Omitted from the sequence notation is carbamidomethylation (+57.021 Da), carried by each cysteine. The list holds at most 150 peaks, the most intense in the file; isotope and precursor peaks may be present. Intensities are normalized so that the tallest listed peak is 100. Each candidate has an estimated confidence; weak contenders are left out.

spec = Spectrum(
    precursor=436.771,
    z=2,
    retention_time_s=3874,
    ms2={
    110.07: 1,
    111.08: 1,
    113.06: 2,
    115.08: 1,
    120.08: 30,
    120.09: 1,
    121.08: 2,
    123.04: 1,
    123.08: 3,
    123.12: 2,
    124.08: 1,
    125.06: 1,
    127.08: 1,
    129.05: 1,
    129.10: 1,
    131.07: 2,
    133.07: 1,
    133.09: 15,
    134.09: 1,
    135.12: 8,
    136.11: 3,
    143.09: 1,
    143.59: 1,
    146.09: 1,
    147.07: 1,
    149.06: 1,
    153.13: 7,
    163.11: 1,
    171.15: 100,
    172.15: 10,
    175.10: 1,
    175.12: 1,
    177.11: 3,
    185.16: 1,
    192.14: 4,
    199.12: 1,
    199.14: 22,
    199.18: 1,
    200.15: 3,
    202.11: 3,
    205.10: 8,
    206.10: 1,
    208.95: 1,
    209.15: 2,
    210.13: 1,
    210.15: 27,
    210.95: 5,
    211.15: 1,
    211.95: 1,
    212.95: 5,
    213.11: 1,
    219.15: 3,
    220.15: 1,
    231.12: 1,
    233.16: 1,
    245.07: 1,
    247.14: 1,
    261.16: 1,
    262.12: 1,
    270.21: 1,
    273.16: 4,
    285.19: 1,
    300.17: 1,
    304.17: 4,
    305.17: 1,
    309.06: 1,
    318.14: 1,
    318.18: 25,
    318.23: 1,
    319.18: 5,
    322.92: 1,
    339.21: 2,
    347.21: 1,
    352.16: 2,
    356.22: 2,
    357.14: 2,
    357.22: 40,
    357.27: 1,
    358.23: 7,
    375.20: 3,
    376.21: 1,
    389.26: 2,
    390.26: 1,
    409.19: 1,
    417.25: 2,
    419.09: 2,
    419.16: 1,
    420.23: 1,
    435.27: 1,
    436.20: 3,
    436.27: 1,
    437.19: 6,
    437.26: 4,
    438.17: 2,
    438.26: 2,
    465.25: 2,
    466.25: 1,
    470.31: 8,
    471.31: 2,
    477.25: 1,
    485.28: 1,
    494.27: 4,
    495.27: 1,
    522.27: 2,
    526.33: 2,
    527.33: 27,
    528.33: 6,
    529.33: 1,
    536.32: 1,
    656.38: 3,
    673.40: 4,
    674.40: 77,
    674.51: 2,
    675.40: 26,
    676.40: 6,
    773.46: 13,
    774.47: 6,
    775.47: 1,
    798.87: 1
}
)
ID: VVFGLFGK(+6.02)
Assignment confidence: near certain
Mods: a heavy SILAC label on K8
Chemical formula: C38[13C]6H67N9O9
Calculated mass: 871.5263 Da
Share of listed intensity explained: 78%
Bond coverage: 7 of 7
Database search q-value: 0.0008
Source protein: Peptidyl-prolyl cis-trans isomerase B (Ppib, P24369)
Residues: 60-67
Measured neutral mass: 871.527 Da
Explained peaks: 153.13 y1 +K(+6.02), 210.15 y2 +G, 357.22 y3 +F, 470.31 y4 +L, 527.33 y5 +G, 674.40 y6 +F, 773.46 y7 +V, 199.14 b2 +VV, 135.12 y1-H2O, 136.11 y1-NH3, 192.14 y2-H2O, 339.21 y3-H2O, 171.15 a2, 205.10 internal-FG, 219.15 internal-VF-CO, 233.16 internal-LF-CO, 247.14 internal-VF, 261.16 internal-LF, 304.17 internal-VFG, 318.18 internal-FGL, 375.20 internal-GLFG, 465.25 internal-FGLF, 120.08 imm. F, 121.08 imm. F isotope, 172.15 a2 isotope, 200.15 b2 isotope, 206.10 internal-FG isotope, 220.15 internal-VF-CO isotope, 305.17 internal-VFG isotope, 319.18 internal-FGL isotope, 358.23 y3 isotope, 376.21 internal-GLFG isotope, 466.25 internal-FGLF isotope, 471.31 y4 isotope, 528.33 y5 isotope, 529.33 y5 2nd isotope, 675.40 y6 isotope, 676.40 y6 2nd isotope, 774.47 y7 isotope, 775.47 y7 2nd isotope

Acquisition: The material is from Mus musculus. The study asks how the mitochondrial enzyme ACSF3 drives daily rhythms of protein lysine malonylation and hepatic metabolism. Livers from control shRNA and Acsf3 knockdown mice were collected around the clock, spiked with a common heavy SILAC liver reference, and malonylated peptides were enriched and quantified. Conditions of this sample: material: liver; genotype: Acsf3 knockdown (sh-Acsf3); time: 21 hour; extract: anti-malonyl-lysine antibody enrichment; spike-in: heavy SILAC liver reference mix. Digested with trypsin. Mass spectrometer Orbitrap Exploris 480, fragmentation HCD.